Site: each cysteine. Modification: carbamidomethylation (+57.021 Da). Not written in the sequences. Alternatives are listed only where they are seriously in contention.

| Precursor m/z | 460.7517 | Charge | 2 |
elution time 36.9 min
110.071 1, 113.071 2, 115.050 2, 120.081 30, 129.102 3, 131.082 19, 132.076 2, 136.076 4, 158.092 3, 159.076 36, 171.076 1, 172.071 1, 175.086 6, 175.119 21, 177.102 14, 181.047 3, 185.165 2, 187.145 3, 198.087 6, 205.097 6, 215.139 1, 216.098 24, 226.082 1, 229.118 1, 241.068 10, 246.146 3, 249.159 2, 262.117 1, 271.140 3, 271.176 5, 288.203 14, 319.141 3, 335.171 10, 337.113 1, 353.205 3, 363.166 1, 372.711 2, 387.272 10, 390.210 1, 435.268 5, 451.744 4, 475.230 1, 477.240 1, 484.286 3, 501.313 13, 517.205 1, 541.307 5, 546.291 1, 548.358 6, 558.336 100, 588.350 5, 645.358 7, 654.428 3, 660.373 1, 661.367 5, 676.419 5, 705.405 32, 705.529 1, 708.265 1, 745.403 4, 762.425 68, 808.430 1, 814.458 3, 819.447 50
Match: TGGFGNVIR, 0.99
PTMs: none | Mass error: +1.4 ppm | Share of listed intensity explained: 84% | Bond coverage: 8 of 8 | Source protein: Inhibitor of nuclear factor kappa-B kinase subunit beta (IKBKB, O14920) | Residues the ladder does not order: none
Ion assignments: 115.050 [int(GG)] | 120.081 [imm(F)] | 131.082 [a2] | 158.092 [y1-NH3] | 159.076 [b2] | 172.071 [int(GN)] | 175.119 [y1] | 177.102 [int(GF-CO)] | 198.087 [b3-H2O] | 205.097 [int(GF)] | 216.098 [b3] | 262.117 [int(GGF)] | 271.140 [int(GNV)] | 271.176 [y2-NH3] | 288.203 [y2] | 319.141 [int(FGN)] | 335.171 [a4] | 353.205 [y6^2] | 363.166 [b4] | 387.272 [y3] | 451.744 [precursor-H2O^2] | 484.286 [y4-NH3] | 501.313 [y4] | 517.205 [b6-NH3] | 541.307 [y5-NH3] | 558.336 [y5] | 705.405 [y6] | 745.403 [y7-NH3] | 762.425 [y7] | 819.447 [y8]

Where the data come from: Sample: Homo sapiens. Fragmentation: HCD.